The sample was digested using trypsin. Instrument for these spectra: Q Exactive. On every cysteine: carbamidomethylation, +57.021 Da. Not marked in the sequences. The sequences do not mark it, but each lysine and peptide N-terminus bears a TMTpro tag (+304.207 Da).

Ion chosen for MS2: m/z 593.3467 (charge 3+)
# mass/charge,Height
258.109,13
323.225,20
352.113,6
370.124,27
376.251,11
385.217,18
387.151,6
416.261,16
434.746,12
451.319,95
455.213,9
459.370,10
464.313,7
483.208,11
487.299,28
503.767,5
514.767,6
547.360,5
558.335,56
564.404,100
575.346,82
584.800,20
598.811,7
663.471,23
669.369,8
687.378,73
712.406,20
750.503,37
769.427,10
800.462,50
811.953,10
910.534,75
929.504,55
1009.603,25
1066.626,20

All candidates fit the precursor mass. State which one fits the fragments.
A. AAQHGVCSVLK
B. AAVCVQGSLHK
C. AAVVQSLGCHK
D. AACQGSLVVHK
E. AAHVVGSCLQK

A
How many b and y ions match? 14 for A, 3 for B, 2 for C, 2 for D and 2 for E.

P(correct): 99%
Labelled peaks:
451.319: y1
564.404: y2
663.471: y3
750.503: y4
910.534: y5
1009.603: y6
1066.626: y7
376.251: b1
575.346: b3
712.406: b4
769.427: b5
385.217: b5²⁺
434.746: b6²⁺
514.767: b7²⁺
598.811: b9-H2O²⁺